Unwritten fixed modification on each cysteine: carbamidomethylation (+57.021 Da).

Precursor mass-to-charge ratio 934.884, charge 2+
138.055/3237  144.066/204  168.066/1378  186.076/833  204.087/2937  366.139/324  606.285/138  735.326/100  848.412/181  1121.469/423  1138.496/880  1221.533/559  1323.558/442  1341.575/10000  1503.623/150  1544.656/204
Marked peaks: nothing assigned
Assignment: no reliable match
Precursor neutral mass: 1867.753 Da

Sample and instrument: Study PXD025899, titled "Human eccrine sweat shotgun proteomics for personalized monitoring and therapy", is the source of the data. The sample material stems from Homo sapiens. Sample conditions: material: eccrine sweat; clinical group: healthy. Protease: trypsin. The measurements were made on Q Exactive Plus. Charge deconvolution was applied to those fragments whose charge was readable.